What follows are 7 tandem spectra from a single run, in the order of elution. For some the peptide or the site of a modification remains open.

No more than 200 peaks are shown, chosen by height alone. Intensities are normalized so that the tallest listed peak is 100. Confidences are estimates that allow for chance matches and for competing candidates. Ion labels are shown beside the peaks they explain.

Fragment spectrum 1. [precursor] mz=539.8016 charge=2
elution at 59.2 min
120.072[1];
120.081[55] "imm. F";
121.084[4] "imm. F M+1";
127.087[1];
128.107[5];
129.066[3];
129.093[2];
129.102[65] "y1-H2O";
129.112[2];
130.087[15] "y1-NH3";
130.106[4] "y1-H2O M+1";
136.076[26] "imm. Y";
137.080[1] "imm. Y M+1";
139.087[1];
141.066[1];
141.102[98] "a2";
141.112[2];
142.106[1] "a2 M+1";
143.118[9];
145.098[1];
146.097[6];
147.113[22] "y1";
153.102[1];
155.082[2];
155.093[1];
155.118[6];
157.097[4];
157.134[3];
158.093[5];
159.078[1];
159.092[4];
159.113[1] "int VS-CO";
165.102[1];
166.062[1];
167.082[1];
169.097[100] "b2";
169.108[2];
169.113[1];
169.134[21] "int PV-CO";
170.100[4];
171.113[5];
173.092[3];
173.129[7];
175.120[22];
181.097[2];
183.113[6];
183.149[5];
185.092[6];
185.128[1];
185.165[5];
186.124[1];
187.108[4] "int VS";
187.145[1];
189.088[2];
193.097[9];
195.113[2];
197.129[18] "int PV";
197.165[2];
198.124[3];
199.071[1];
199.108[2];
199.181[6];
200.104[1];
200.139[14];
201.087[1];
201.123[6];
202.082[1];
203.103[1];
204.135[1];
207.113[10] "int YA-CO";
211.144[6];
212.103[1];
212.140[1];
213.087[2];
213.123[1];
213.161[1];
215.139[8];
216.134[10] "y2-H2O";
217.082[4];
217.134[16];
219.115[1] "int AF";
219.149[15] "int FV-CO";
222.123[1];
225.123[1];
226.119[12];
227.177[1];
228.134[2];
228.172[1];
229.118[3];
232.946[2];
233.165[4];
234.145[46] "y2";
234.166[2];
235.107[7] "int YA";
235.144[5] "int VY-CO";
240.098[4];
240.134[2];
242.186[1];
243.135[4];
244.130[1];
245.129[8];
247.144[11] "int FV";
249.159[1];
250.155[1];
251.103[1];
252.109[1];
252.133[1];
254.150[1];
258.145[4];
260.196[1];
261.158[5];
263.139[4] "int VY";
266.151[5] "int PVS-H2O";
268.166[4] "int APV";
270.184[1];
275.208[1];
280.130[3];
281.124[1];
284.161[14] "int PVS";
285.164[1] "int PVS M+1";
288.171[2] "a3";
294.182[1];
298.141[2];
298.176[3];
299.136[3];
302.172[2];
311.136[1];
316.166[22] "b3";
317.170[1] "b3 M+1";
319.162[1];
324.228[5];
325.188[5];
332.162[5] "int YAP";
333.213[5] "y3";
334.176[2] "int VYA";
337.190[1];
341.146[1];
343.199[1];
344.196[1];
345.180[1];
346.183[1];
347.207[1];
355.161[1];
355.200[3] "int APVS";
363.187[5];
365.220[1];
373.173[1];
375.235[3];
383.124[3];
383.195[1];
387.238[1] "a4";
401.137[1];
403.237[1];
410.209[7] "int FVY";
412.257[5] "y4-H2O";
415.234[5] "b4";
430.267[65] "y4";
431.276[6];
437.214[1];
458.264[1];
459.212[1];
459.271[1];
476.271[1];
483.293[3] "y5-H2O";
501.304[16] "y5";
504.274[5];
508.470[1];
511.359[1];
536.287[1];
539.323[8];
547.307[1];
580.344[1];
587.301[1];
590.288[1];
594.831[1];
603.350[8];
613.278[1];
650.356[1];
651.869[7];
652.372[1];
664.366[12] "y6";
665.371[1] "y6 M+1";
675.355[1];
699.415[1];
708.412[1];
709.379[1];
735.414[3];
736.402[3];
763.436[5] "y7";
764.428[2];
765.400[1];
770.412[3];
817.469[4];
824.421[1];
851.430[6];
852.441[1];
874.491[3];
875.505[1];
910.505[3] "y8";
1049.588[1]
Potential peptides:
- [Delta:H(2)C(2)]-AAFVYAPVSK (fairly high, 90%)
Share of listed intensity explained: 63% | Taxon: Treponema denticola | Measured neutral mass: 1077.589 Da

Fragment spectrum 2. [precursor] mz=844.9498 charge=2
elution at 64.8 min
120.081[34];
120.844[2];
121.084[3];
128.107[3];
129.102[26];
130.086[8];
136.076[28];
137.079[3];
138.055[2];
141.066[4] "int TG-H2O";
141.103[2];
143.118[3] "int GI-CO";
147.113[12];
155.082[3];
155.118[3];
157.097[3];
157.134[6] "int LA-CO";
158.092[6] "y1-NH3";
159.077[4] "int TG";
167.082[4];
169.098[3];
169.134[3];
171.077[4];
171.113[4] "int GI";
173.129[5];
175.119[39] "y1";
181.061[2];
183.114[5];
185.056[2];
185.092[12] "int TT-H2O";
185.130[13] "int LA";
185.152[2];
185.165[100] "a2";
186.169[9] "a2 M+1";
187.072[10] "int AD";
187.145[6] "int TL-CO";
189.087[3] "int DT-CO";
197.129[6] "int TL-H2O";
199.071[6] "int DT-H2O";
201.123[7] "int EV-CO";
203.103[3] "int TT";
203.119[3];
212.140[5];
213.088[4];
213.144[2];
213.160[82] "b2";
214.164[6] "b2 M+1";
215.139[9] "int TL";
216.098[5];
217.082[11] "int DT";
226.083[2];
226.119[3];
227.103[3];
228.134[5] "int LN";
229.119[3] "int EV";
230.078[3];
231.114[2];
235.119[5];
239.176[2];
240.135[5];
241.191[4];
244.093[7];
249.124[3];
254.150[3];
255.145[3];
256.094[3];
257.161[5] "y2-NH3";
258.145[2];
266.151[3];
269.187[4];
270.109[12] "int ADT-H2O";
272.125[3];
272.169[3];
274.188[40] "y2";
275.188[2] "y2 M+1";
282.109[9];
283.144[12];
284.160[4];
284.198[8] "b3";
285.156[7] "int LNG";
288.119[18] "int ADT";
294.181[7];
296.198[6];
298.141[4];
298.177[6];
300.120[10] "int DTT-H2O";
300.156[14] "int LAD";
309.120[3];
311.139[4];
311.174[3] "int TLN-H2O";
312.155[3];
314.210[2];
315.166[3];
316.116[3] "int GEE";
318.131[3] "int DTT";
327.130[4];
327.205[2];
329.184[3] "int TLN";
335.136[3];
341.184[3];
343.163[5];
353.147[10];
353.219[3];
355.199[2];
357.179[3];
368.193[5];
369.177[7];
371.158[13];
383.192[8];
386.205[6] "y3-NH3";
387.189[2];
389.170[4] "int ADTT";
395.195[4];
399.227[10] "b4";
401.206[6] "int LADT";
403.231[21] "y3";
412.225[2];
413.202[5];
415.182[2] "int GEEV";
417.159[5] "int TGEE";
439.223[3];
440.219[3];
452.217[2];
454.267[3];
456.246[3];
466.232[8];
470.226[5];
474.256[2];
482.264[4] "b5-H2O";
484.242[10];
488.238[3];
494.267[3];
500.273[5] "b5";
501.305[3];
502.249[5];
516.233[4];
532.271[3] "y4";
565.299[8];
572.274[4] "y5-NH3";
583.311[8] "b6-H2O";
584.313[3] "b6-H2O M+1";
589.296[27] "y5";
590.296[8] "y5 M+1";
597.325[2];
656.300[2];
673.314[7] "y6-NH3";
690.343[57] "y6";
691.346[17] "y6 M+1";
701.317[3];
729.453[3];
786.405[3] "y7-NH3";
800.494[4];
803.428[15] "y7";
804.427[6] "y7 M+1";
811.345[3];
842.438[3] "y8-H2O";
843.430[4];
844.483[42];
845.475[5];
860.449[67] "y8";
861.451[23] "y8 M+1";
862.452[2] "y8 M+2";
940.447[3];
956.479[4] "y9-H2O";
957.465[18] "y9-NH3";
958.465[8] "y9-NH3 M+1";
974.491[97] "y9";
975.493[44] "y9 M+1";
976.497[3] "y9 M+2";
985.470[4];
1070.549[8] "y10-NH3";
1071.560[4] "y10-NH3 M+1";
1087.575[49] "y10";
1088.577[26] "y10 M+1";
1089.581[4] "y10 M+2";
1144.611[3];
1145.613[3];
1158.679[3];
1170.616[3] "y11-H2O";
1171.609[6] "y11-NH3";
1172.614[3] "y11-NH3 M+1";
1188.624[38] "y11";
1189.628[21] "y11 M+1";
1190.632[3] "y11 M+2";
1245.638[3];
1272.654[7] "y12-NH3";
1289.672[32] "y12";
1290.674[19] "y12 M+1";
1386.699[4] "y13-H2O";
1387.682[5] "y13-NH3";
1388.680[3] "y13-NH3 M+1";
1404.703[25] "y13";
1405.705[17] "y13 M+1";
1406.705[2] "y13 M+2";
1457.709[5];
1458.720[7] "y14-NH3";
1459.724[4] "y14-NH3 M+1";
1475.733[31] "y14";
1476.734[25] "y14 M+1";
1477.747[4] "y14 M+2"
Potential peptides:
- VLADTTLNGITGEEVR selected as M+1 (high, 99%)
Share of listed intensity explained: 71% | Taxon: Treponema denticola | Measured neutral mass: 1687.885 Da (M+1 peak)

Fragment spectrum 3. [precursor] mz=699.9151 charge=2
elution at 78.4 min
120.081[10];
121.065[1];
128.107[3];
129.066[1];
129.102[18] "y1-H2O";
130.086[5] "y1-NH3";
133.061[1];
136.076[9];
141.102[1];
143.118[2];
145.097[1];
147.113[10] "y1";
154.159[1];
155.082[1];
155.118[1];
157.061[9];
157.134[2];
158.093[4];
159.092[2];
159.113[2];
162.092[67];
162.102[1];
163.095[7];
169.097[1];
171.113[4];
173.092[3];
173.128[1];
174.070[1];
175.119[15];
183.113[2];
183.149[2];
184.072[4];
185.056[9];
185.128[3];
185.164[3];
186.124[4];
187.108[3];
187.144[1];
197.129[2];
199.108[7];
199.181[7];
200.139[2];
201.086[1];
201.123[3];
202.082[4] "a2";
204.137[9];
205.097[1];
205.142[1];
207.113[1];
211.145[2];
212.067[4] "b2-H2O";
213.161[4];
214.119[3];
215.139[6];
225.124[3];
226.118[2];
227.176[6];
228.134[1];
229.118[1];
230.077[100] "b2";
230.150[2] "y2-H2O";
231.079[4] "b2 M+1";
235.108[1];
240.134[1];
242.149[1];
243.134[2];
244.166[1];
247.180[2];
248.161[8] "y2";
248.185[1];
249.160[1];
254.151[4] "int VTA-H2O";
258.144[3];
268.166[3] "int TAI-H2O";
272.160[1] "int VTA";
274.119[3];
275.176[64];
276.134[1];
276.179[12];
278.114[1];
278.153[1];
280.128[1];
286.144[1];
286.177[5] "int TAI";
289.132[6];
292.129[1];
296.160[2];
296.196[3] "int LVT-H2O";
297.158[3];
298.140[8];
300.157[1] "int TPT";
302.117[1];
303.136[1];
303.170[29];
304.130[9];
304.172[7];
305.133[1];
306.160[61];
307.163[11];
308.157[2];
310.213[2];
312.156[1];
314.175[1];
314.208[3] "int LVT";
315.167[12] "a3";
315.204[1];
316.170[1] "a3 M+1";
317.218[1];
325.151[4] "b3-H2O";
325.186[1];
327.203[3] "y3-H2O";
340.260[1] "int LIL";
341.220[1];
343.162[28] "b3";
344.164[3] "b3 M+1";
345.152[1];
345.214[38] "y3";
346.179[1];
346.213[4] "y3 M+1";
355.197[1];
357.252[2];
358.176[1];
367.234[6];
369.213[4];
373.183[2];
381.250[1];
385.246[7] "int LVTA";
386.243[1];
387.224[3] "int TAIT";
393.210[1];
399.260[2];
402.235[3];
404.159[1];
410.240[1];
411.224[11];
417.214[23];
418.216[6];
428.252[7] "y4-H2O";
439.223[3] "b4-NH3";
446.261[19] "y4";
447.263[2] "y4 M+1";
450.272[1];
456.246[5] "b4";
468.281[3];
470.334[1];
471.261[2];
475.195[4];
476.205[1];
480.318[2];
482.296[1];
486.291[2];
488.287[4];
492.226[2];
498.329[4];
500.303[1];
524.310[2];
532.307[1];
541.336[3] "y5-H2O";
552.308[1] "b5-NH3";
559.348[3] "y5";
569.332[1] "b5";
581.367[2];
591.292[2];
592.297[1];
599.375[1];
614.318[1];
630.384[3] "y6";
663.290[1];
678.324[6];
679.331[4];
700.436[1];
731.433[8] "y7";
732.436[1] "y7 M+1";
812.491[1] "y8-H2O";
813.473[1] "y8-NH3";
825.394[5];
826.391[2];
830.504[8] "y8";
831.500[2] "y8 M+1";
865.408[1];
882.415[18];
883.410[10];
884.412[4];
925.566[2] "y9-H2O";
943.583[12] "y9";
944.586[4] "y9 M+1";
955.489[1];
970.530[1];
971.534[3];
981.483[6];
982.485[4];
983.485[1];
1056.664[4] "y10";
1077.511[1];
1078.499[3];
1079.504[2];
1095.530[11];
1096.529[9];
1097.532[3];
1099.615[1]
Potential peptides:
- NN[Deamidated]LILVTAITPTK (medium, 80%)
- N[Deamidated]NLILVTAITPTK (very low, 15%)
These differ only in where the modification sits.
Taxon: Treponema denticola | Measured neutral mass: 1397.816 Da

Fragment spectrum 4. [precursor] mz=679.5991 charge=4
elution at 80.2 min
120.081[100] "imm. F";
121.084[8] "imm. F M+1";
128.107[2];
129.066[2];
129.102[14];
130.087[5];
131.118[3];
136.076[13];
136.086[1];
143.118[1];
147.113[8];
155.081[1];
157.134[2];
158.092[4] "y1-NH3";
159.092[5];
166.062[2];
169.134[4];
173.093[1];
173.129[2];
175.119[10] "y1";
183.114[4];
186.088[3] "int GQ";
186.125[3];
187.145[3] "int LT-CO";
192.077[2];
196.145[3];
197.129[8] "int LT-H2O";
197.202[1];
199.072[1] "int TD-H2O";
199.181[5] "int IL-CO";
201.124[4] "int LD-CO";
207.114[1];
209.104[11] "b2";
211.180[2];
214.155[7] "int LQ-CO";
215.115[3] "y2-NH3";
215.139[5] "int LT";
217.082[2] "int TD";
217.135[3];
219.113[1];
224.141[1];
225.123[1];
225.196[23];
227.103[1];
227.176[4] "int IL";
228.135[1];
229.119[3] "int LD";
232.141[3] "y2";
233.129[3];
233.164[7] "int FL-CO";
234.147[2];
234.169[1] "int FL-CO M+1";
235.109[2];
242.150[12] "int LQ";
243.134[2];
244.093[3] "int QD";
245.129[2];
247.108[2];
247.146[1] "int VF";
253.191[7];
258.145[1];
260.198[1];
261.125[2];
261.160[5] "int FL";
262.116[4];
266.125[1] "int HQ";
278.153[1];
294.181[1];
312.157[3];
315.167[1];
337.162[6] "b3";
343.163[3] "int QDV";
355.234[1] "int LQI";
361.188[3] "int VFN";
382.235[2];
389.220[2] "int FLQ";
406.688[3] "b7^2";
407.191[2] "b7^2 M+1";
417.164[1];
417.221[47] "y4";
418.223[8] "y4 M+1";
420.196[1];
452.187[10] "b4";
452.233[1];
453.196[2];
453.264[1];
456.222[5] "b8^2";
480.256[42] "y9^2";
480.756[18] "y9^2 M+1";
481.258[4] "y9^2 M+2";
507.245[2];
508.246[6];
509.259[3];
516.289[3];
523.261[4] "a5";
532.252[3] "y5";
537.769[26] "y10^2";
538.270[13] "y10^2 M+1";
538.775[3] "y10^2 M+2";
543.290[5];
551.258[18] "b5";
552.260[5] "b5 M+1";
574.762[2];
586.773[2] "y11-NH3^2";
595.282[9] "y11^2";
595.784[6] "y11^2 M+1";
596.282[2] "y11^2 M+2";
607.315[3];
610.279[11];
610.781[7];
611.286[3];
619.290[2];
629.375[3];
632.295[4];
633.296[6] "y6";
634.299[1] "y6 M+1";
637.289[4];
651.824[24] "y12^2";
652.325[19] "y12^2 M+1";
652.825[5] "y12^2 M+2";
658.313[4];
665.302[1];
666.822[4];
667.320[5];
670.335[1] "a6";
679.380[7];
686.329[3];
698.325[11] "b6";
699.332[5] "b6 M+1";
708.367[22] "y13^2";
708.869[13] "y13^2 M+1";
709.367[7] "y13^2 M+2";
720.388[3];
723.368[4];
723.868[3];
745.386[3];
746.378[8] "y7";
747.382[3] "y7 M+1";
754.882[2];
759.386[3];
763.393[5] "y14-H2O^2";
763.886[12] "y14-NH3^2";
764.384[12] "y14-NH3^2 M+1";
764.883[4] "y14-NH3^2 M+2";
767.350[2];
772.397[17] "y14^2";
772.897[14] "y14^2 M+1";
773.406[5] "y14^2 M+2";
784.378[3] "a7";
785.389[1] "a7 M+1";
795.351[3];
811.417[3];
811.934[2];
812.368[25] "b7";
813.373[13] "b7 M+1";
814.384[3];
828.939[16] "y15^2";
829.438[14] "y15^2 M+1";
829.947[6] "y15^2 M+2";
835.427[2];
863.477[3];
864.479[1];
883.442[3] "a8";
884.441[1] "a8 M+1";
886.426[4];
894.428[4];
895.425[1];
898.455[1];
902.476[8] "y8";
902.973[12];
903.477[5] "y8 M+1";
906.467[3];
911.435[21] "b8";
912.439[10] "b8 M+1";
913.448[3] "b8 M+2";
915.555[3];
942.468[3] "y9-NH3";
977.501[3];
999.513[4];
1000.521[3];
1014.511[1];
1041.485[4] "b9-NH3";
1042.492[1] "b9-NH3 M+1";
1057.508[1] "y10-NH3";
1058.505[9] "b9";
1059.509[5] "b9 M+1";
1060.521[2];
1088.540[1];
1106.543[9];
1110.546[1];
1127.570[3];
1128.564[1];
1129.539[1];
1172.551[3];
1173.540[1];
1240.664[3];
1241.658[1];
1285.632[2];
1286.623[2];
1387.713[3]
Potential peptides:
- AHQDVFNVFLQILDDGRLTDGQGR selected as M+1 (high, 99%)
Share of listed intensity explained: 70% | Taxon: Treponema denticola | Measured neutral mass: 2714.367 Da (M+1 peak)

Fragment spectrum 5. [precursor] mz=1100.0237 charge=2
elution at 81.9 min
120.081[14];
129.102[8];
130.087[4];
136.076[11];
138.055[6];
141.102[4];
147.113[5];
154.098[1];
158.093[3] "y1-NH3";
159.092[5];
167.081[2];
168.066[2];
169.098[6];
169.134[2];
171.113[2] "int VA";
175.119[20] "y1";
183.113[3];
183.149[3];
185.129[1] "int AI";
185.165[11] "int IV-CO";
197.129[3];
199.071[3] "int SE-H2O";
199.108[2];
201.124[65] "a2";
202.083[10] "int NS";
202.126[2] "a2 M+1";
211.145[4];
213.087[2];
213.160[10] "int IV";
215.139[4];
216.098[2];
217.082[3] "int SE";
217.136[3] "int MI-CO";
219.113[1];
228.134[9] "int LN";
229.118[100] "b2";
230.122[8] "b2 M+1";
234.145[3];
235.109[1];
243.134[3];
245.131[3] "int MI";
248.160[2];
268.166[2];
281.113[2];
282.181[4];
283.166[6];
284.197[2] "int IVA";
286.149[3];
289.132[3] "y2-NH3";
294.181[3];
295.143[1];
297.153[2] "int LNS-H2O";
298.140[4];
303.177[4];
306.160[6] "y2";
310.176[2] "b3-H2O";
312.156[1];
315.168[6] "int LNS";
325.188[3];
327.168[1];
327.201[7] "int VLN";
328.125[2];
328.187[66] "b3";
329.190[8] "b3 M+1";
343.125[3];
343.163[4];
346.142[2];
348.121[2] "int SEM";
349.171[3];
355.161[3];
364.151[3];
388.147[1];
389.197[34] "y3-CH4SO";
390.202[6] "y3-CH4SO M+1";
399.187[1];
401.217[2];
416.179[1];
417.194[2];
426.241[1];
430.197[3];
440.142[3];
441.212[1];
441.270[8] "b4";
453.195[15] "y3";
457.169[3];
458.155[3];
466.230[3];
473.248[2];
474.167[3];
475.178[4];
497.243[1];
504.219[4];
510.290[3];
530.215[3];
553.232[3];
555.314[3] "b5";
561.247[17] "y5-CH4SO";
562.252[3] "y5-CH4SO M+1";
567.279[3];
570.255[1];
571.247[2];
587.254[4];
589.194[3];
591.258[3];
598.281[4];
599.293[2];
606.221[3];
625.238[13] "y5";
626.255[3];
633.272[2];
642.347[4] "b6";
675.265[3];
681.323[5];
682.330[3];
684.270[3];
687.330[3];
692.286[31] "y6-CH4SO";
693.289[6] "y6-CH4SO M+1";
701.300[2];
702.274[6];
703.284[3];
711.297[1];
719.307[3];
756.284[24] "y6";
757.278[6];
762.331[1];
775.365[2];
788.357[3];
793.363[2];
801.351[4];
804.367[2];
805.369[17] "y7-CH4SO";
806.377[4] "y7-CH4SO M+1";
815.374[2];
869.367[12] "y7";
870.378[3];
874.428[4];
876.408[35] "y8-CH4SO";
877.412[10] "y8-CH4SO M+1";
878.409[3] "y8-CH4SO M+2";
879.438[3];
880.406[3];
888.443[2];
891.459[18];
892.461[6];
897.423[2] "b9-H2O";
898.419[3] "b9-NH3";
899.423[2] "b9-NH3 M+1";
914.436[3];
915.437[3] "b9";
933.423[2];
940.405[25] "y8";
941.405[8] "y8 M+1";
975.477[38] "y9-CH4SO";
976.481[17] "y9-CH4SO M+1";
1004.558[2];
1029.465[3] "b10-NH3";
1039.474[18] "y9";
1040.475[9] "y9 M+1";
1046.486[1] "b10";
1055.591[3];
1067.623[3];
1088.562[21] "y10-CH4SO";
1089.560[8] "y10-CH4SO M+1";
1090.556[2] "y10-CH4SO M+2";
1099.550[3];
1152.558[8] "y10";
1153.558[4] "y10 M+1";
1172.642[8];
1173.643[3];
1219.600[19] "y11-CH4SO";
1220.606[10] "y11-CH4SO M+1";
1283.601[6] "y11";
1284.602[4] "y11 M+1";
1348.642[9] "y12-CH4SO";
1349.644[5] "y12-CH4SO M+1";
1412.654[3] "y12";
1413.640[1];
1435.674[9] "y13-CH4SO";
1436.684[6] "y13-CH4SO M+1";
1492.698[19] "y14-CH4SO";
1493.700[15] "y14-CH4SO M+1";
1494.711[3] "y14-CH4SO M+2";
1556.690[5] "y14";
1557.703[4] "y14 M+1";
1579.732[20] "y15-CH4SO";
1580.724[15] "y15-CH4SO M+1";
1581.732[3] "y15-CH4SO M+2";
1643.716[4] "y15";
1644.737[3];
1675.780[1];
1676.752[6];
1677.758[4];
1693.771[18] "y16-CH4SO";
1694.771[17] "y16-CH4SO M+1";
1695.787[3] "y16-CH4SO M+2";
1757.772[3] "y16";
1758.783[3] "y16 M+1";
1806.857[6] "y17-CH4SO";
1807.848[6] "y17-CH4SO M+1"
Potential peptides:
- DIVLNSGSEMIVAIMGDM[Oxidation]MR selected as M+1 (fairly high, 95%)
- DIVLNSGSEMIVAIMGDMM[Oxidation]R selected as M+1 (very low, 5%)
These differ only in where the modification sits.
Share of listed intensity explained: 72% | Taxon: Treponema denticola | Measured neutral mass: 2198.033 Da (M+1 peak)

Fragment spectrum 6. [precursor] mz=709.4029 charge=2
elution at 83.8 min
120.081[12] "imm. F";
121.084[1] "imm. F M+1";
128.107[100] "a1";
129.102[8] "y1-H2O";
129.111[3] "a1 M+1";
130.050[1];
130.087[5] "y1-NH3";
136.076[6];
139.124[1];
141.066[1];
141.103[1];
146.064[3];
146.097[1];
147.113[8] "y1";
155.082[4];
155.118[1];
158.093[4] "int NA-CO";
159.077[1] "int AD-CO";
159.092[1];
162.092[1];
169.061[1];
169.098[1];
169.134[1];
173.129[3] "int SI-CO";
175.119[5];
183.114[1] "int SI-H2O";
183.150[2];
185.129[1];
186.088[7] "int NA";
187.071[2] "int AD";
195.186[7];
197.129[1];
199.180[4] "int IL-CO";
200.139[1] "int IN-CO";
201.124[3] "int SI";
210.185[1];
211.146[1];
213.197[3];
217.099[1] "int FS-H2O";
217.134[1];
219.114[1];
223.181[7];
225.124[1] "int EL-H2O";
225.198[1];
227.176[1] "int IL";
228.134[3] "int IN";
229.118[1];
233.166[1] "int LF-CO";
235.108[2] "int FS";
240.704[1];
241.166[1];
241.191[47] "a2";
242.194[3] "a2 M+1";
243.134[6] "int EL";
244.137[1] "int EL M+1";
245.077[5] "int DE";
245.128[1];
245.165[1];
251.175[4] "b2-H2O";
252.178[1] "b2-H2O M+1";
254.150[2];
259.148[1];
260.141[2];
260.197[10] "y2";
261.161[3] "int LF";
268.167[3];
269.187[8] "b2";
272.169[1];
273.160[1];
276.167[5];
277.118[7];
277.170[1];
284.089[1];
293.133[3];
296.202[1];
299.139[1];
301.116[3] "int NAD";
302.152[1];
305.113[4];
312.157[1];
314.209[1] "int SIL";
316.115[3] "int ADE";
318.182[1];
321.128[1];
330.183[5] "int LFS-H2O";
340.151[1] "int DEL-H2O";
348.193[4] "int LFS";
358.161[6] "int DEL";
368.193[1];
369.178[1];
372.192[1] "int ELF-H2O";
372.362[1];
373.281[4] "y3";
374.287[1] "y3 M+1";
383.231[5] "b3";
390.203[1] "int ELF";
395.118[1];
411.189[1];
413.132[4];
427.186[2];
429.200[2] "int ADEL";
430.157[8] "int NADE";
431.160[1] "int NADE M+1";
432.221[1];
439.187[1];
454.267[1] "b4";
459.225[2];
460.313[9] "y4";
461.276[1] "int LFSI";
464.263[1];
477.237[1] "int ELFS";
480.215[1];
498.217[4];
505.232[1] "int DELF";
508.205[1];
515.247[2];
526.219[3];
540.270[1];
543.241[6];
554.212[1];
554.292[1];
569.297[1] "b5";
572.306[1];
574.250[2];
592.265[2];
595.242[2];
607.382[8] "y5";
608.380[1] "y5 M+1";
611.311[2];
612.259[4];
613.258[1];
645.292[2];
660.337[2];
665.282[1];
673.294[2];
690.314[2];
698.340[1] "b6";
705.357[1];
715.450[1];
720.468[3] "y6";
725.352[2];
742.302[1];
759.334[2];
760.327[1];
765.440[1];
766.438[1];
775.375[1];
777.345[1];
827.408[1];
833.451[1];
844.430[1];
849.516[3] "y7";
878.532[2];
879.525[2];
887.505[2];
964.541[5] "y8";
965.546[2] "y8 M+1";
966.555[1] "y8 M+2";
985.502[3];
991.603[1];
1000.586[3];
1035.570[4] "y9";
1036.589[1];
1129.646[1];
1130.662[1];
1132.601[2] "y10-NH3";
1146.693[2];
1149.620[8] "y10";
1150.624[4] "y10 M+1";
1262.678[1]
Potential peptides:
- [Acetyl]-LINADELFSILK (fairly high, 85%)
Share of listed intensity explained: 67% | Taxon: Treponema denticola | Measured neutral mass: 1416.791 Da

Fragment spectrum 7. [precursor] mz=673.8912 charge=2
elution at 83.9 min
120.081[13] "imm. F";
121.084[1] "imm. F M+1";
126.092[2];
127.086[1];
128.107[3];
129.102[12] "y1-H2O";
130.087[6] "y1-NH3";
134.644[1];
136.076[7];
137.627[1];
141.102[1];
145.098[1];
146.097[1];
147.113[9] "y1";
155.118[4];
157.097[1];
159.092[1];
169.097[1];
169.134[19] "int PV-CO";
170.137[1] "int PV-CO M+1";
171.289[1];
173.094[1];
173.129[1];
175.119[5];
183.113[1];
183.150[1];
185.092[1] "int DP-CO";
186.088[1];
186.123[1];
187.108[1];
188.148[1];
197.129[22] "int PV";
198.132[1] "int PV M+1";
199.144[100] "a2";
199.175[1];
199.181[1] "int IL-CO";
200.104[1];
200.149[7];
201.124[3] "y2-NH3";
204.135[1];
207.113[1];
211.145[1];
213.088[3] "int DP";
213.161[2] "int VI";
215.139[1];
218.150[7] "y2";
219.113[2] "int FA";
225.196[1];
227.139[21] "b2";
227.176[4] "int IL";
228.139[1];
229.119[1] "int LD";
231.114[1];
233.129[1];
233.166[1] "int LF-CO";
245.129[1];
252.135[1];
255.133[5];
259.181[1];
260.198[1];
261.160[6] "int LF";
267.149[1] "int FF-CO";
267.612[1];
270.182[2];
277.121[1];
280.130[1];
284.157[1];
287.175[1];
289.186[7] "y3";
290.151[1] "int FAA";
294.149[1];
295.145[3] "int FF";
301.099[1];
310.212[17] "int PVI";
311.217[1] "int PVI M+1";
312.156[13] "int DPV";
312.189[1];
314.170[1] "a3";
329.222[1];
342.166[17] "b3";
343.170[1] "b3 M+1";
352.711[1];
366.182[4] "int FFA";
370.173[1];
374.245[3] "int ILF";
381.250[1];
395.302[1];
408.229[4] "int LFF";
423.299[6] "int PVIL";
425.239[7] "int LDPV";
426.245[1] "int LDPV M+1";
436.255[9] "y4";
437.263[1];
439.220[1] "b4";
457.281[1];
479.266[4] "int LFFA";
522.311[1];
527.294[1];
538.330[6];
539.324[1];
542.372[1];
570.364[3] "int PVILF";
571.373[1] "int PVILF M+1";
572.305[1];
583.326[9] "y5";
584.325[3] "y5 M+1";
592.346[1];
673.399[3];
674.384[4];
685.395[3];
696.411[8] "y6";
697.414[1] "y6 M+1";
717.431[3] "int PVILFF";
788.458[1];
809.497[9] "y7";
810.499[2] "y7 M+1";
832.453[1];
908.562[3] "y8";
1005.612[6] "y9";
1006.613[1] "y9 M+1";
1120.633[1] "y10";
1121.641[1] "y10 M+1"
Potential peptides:
- [Delta:H(2)C(2)]-SLDPVILFFAAK (fairly high, 85%)
Share of listed intensity explained: 79% | Taxon: Treponema denticola | Measured neutral mass: 1345.768 Da

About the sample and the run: The analysed material came from Treponema denticola ATCC 35405. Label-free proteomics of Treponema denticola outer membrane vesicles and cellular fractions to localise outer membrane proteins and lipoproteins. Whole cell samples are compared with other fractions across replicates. The proteins underwent trypsin digestion. Fragmentation: HCD; instrument: Q Exactive.